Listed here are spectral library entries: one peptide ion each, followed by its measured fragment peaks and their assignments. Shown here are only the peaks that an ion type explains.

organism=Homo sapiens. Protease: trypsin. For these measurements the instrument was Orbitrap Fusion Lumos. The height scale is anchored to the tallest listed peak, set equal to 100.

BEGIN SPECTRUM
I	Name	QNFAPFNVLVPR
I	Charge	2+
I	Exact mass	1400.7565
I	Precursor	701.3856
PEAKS
101.07/6 = a1
120.08/26 = imm F
175.12/20 = y1
225.10/18 = b2-H2O
226.08/11 = b2-NH3
243.11/17 = b2
272.17/22 = y2
371.24/10 = y3
373.15/27 = b3-NH3
390.18/14 = b3
443.20/13 = b4-H2O
471.28/9 = y8++
484.33/10 = y4
692.38/22 = p-H2O++
692.87/14 = p-NH3++
941.55/100 = y8
1012.59/33 = y9
1159.66/22 = y10
END SPECTRUM
Probability correct: 0.99

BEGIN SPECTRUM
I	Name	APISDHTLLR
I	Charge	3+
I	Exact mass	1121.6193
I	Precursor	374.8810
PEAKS
110.07/62 = imm H
112.09/12 = imm R-NH3
141.10/35 = a2
169.10/17 = b2
173.13/13 = int. IS-CO
175.12/71 = y1
183.15/100 = int. PI-CO
201.12/13 = int. IS
211.14/21 = int. PI
288.20/30 = y2
311.20/51 = y5-H2O++
320.20/56 = y5++
340.12/12 = int. SDH
351.20/24 = b4-H2O
368.71/16 = y6-H2O++
377.71/23 = y6++
401.29/37 = y3
412.22/56 = y7-H2O++
421.23/76 = y7++
468.76/31 = y8-H2O++
477.77/40 = y8++
502.33/63 = y4
639.39/37 = y5
754.42/17 = y6
823.44/16 = y7-H2O
841.44/58 = y7
END SPECTRUM
Probability correct: 0.99

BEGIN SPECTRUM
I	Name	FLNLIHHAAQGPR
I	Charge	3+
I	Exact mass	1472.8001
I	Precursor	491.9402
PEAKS
110.07/23 = imm H
120.08/100 = imm F
175.12/11 = y1
200.14/12 = int. LN-CO
228.13/22 = int. LN
233.16/69 = a2
251.15/7 = int. IH
261.16/14 = b2
341.22/10 = int. LNL
368.70/15 = y7++
375.20/8 = b3
437.23/41 = y8++
478.27/7 = int. NLIH
493.77/11 = y9++
528.29/9 = y5
550.31/16 = y10++
598.82/15 = y11-NH3++
599.32/32 = y6
607.33/73 = y11++
663.87/31 = y12++
736.38/43 = y7
873.44/32 = y8
986.52/7 = y9
END SPECTRUM
Probability correct: 0.99